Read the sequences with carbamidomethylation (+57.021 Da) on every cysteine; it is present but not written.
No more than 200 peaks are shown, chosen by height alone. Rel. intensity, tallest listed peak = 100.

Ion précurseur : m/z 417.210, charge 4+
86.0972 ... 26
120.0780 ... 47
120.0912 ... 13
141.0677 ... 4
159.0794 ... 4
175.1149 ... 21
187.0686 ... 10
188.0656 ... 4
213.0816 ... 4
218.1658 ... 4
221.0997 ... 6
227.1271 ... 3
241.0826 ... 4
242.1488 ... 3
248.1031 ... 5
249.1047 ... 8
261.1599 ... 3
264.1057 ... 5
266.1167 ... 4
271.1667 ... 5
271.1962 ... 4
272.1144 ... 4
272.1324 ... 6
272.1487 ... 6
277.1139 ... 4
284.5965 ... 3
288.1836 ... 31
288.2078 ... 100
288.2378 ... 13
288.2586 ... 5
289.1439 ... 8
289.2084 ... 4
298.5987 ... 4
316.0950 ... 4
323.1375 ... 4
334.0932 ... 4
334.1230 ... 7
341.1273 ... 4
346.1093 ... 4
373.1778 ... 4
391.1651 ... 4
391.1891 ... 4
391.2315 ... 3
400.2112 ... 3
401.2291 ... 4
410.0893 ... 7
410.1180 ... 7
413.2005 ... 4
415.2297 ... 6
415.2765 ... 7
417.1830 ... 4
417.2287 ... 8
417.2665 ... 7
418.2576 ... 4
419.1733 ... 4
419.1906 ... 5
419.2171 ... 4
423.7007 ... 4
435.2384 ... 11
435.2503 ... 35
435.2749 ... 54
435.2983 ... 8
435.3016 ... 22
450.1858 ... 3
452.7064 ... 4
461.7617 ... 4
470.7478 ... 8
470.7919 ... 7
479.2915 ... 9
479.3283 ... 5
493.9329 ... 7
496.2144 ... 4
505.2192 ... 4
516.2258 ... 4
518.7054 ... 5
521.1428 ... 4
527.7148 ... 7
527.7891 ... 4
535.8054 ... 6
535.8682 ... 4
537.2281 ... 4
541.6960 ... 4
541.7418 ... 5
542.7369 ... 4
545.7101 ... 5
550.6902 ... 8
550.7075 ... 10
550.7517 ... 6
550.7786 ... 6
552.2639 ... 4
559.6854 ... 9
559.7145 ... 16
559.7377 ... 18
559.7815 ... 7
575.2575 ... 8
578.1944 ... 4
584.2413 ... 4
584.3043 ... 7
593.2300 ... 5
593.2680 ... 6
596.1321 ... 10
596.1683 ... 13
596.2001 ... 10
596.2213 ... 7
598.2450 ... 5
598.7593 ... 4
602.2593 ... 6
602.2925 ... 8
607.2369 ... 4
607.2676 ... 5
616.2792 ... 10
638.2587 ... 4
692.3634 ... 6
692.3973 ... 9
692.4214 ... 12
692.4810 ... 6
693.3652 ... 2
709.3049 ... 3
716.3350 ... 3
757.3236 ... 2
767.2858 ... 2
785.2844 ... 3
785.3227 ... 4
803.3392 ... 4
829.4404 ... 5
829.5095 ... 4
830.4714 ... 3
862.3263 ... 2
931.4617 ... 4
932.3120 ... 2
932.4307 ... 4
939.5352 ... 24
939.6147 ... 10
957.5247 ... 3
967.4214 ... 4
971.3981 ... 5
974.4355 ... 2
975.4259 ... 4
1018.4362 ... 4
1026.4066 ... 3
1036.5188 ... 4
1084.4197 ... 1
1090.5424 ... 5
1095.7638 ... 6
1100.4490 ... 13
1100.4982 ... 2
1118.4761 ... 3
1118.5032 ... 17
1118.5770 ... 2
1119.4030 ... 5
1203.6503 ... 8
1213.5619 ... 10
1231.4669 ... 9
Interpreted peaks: 175.1149 is y1 +R, 288.2078 is y2 +L, 435.2749 is y3 +F, 692.3973 is y6 +GSL, 829.4404 is y7 +H, 415.2297 is y7^2+, 957.5247 is y8 +Q, 535.8054 is y9^2+ +L, 187.0686 is b2 +GE, 334.0932 is b3 +M(ox), 596.1683 is b5 +M(ox)D, 559.7145 is b10^2+, 1231.4669 is b11 +L, 616.2792 is b11^2+, 271.1667 is y2-NH3, 939.5352 is y8-H2O, 470.7478 is y8-NH3^2+, 584.3043 is y10-H2O^2+, 316.0950 is b3-H2O, 1100.4490 is b10-H2O, 550.7075 is b10-H2O^2+, 607.2676 is b11-H2O^2+, 159.0794 is a2, 242.1488 is internal LQ, 261.1599 is internal LF, 323.1375 is internal QHG, 86.0972 is immonium L/I, 120.0780 is immonium F
Best match: GEM(ox)M(ox)DLQHGSLFLR
How sure: near certain
Also possible: nothing close
Modifications: oxidation on M3 and oxidation on M4
Formula: C70H112N20O23S2
Calculated mass: 1664.7651 Da
Residues whose order the peaks leave open: G1-E2, M4-D5, G9-S10

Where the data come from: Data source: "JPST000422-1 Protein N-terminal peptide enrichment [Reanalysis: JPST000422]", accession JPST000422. Recorded for this sample: run type: fraction series; organism: Homo sapiens; strain: HEK293T; material: cells; extract: TrypN digest, SCX salt gradient fractionation; fraction: SCX fraction 30. Digestion protease: trypsin. Instrument: Orbitrap Fusion Lumos.